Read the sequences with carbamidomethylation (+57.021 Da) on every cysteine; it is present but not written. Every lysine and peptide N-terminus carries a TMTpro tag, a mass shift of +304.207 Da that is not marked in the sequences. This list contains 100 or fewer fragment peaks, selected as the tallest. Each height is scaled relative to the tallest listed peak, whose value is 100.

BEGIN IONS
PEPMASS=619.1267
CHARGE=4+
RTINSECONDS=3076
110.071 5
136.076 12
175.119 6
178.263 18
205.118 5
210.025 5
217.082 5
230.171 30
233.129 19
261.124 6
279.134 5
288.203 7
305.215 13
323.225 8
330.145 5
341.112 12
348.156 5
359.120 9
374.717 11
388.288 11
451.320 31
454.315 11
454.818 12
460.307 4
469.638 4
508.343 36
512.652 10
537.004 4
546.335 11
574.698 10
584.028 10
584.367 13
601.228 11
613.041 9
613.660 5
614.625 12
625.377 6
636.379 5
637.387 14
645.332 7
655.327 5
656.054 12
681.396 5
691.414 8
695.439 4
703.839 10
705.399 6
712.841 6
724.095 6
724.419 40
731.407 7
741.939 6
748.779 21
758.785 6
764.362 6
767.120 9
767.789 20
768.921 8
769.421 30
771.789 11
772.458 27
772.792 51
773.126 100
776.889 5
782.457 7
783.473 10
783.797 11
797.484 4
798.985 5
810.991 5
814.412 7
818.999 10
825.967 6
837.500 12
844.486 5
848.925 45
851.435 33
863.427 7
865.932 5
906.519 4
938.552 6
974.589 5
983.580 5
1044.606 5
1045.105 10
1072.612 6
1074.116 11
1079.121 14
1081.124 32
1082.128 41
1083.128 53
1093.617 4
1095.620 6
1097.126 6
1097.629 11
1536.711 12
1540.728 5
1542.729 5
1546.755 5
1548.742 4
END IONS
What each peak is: intact tag (305.215), b4++ (374.717), y1 (451.320), b7+++ (469.638), y2 (508.343), b8+++ (512.652), b9+++ (546.335), b10+++ (584.028), b10+++ 13C (584.367), b11+++ (613.041), precursor-H2O++++ (614.625), y3 (637.387), b12+++ (656.054), b7-NH3++ (695.439), y4 (724.419), b4-NH3 (731.407), y8-NH3++ (741.939), b9++ (818.999), y5 (837.500), b5-NH3 (844.486), y6 (938.552), b6 (974.589), b12++ (983.580)
Candidate: GRTELLKETISEGK
ID confidence: firm
Mods: only the fixed ones | Formula: C90[13C]21H192N22[15N]6O33 | Calculated mass: 2472.4733 Da | Mass error: +1.8 ppm | Bonds covered: 9 of 13 | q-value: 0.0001 | Neutral mass: 2472.478 Da | Order not shown by the fragments: G1-E4

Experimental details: Species: Mus musculus. Protease: trypsin. Instrument used: Orbitrap Fusion Lumos. Fragmentation used: HCD.